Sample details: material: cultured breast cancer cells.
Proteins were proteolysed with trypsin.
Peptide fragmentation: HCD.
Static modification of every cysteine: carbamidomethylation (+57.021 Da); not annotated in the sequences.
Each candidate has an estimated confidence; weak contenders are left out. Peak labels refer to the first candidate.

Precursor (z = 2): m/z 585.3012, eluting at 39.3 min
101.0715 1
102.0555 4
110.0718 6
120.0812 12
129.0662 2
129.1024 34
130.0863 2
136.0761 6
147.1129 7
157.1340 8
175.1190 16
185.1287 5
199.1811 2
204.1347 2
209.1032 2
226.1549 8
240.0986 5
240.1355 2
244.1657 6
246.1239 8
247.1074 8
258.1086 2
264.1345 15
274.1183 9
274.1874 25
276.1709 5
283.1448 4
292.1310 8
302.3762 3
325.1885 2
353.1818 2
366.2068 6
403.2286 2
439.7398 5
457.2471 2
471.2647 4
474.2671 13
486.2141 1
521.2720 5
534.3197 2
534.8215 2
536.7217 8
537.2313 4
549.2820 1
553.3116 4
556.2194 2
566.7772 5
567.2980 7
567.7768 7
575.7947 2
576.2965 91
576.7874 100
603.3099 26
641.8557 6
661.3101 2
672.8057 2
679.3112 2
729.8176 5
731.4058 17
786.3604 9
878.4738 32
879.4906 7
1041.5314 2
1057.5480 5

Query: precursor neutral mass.
Computed: 1168.588 Da. Method: (m/z − 1.00728) × 2.

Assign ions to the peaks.
175.1190 = y1 | 274.1874 = y2 | 403.2286 = y3 | 474.2671 = y4 | 603.3099 = y5 | 731.4058 = y6 | 366.2068 = y6++ | 878.4738 = y7 | 439.7398 = y7++ | 1041.5314 = y8 | 521.2720 = y8++ | 292.1310 = b2 | 567.2980 = b4 | 274.1183 = b2-H2O | 549.2820 = b4-H2O | 679.3112 = b5-NH3 | 101.0715 = a1 | 264.1345 = a2 | 576.2965 = prec-H2O++ | 576.7874 = prec-NH3++ | 276.1709 = internal FK | 102.0555 = immonium E | 120.0812 = immonium F | 136.0761 = immonium Y

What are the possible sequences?
QYFKEAEVR [0.99]

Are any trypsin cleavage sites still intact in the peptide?
1 left uncut: after K4.

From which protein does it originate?
Ribosomal protein S6 kinase alpha-4 (RPS6KA4, O75676), residues 131 to 139.

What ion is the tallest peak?
The annotation at m/z 576.7874 is prec-NH3++, which stands for the whole peptide after loss of ammonia.